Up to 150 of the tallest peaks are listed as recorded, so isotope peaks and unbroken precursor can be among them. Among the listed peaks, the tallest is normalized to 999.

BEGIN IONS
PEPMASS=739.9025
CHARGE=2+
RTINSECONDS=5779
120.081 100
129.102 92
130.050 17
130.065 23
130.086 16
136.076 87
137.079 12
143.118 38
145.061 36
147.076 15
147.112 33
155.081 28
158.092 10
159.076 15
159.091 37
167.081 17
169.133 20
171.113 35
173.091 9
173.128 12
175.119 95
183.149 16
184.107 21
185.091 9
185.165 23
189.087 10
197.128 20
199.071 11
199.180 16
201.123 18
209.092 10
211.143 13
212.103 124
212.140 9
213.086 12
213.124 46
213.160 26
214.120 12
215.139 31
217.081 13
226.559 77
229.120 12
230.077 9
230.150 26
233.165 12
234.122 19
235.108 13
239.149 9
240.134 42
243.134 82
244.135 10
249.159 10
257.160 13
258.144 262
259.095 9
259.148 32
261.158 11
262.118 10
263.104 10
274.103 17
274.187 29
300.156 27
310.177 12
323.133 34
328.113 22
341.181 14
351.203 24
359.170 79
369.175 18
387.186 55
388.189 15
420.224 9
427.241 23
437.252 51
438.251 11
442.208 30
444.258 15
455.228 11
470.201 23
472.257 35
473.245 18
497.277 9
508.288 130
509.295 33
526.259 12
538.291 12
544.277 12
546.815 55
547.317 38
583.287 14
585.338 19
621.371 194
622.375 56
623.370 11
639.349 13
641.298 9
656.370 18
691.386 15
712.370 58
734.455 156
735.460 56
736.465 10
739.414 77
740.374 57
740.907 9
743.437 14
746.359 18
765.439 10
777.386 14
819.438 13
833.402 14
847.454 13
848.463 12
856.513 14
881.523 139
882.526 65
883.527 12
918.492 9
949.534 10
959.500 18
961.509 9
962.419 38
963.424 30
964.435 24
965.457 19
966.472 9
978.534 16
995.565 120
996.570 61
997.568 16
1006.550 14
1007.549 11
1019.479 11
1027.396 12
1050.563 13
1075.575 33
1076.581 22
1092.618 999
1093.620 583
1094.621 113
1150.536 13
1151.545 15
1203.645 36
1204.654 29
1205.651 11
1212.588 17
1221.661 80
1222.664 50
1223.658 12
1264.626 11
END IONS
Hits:
#1 SGLEPNFLLAYVR 0.99
Mods: none
Calculated mass: 1477.7929 Da
Precursor error: -1.7 ppm
Explained intensity: 72%
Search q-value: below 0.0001
Neutral mass: 1477.790 Da
Cleavage: one end was not made by the enzyme
Order not fixed by the main ion series: S1-G2
Labelled peaks:
120.081 → imm(F)
136.076 → imm(Y)
137.079 → imm(Y) isotope
143.118 → int GL-CO
145.061 → b2
158.092 → y1-NH3
171.113 → int GL
175.119 → y1
184.107 → int PN-CO
212.103 → int PN
215.139 → int LE-CO
230.150 → a3
233.165 → int FL-CO
234.122 → int NF-CO
235.108 → int AY
240.134 → b3-H2O
243.134 → int LE
244.135 → int LE isotope
257.160 → y2-NH3
258.144 → b3
259.148 → b3 isotope
261.158 → int FL
262.118 → int NF
274.187 → y2
300.156 → int GLE
359.170 → int PNF
369.175 → b4-H2O
387.186 → b4
388.189 → b4 isotope
420.224 → y3-NH3
437.252 → y3
438.251 → y3 isotope
472.257 → int PNFL
508.288 → y4
509.295 → y4 isotope
546.815 → y9++
547.317 → y9++ isotope
585.338 → int PNFLL
621.371 → y5
622.375 → y5 isotope
734.455 → y6
735.460 → y6 isotope
736.465 → y6 2nd isotope
881.523 → y7
882.526 → y7 isotope
883.527 → y7 2nd isotope
978.534 → y8-NH3
995.565 → y8
996.570 → y8 isotope
997.568 → y8 2nd isotope
1092.618 → y9
1093.620 → y9 isotope
1094.621 → y9 2nd isotope
1203.645 → y10-H2O
1204.654 → y10-H2O isotope
1205.651 → y10-H2O 2nd isotope
1221.661 → y10
1222.664 → y10 isotope
1223.658 → y10 2nd isotope

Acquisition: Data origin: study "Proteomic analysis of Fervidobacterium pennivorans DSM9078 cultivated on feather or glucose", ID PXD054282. Taxonomy: Fervidobacterium pennivorans DSM 9078. Recorded for this sample: strain: DSM 9078; genome: CP003260. Proteins were subjected to digestion with trypsin. For these measurements the instrument was Orbitrap Exploris 480.